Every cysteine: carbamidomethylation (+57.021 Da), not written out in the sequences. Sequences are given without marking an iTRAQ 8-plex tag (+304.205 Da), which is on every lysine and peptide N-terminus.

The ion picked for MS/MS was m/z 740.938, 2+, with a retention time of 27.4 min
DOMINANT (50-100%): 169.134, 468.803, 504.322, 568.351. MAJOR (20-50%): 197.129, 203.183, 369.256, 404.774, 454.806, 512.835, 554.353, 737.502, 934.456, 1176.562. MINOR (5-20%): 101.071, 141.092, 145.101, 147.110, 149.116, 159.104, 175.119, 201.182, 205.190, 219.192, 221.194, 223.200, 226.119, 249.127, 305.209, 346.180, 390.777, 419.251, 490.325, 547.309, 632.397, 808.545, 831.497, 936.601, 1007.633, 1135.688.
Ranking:
#1 KAQAQPVM (prob. 0.99)
Mods: only the fixed ones | Elemental formula: C51[13C]14H113N17[15N]2O17S | Intensity explained: 31% | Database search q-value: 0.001
Assigned peaks:
- 568.35: b5^2
- 504.32: b4^2
- 737.50: b1
- 346.18: y3
- 936.60: b3
- 101.07: imm(Q)
- 249.13: y2
- 1135.69: b5
- 1007.63: b4
- 305.21: whole tag
- 808.55: b2

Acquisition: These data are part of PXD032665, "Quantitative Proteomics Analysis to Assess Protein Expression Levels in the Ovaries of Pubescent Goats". The material is from Capra hircus. Sample details: strain: Anhui white goat; material: ovary; itraq mix: prepubertal and pubertal ovaries. Protein digestion was performed with trypsin. Mass spectrometer: Q Exactive HF.